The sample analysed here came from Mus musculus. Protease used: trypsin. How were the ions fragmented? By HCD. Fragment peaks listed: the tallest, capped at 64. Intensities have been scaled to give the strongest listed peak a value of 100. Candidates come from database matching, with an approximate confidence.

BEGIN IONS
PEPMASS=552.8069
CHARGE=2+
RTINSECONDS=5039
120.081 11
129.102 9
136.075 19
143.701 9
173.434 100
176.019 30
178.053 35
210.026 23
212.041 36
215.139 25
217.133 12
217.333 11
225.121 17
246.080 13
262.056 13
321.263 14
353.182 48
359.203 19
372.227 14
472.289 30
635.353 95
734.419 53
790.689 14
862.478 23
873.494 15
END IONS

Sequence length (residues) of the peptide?
9 residues in total.

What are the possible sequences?
ELQVYISPR (confidence 0.99)

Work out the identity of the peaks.
y5 (635.353); y6 (734.419); b3-H2O (353.182); y4 (472.289); a2 (215.139); y7 (862.478); immonium Y (136.075); y3 (359.203); b2-H2O (225.121)

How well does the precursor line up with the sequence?
Since the calculated m/z is 552.8060, the error works out to +1.6 ppm.

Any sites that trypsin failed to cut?
Missed cleavages: none.

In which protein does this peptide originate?
Vascular cell adhesion protein 1 (Vcam1, P29533), residues 216 to 224 (not unique: other genes encoding it, 1).